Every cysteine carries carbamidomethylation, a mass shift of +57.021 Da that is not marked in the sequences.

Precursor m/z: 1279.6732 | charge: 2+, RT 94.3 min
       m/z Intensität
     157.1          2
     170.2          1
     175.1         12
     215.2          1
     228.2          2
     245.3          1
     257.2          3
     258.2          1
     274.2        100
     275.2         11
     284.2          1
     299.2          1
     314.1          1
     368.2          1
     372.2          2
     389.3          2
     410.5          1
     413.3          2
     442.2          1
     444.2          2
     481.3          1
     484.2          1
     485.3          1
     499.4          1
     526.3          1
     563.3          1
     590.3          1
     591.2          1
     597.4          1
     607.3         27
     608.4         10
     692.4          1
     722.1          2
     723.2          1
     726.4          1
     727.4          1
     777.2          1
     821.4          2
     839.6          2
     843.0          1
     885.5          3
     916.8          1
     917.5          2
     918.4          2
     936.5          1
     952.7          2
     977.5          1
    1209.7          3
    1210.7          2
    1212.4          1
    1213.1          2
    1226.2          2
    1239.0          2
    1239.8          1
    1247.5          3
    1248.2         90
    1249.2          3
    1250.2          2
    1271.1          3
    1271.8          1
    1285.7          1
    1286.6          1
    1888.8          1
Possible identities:
* GAVQGIAELITRPGLM[+15.9949]NVDFADVR (confidence 99%)
Mass error: -0.2 ppm
Cleavages seen: 6 of 23
Order taken from the database: G1-L9, I10-R12, P13-D19, F20-A21
Marked peaks: y1 (175.1), y2 (274.2), y3 (389.3), y5 (607.3), b9 (839.6), b12 (1209.7), y2-NH3 (257.2), y5 M+1 (608.4), b12 M+1 (1210.7)

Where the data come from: This one is from Salmonella phage SPN3US. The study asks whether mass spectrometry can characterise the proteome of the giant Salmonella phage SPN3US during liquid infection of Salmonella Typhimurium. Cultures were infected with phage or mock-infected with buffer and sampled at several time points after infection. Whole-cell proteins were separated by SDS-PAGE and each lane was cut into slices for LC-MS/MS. Sample conditions: material: cells; medium: M9CA medium with glucose. The proteins were cleaved with trypsin. The instrument used was Orbitrap Fusion Lumos. Fragment masses are of low resolution, good to about 0.5 m/z.